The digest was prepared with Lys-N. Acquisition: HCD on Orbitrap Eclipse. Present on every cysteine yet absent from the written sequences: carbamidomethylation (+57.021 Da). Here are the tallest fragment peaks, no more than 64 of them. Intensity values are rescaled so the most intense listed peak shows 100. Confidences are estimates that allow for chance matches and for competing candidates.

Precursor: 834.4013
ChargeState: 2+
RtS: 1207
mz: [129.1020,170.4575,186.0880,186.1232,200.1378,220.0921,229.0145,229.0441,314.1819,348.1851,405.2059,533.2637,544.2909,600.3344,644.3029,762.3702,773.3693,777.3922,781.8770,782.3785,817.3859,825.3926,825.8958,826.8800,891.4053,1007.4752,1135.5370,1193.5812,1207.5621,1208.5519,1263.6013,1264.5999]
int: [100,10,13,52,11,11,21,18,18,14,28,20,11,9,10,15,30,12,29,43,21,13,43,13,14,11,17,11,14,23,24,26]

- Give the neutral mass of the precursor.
  Mass (neutral) 1666.788 Da, computed as (m/z − 1.00728) × 2.

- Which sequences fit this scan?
  KANFTSQETQGAGKNS [0.99]

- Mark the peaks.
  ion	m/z
int(AN)	186.09
int(GK)	186.12
b2	200.14
y2	220.09
b3	314.18
y3	348.19
y4	405.21
y6	533.26
b5-H2O	544.29
y7-NH3	644.30
y8	762.37
b15-NH3^2	773.37
b7	777.39
b15^2	781.88
b15^2+i	782.38
precursor-H2O^2	825.39
precursor-NH3^2	825.90
y9	891.41
b9	1007.48
b10	1135.54
y12	1207.56
b12	1263.60
b12+i	1264.60

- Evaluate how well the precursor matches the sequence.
  With a calculated m/z of 834.4028, the error comes to -1.8 ppm.

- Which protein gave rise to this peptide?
  Breast carcinoma-amplified sequence 1 (BCAS1, O75363), residues 325 to 340.

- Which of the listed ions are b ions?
  b2, b3, b7, b9, b10, b12 and b15.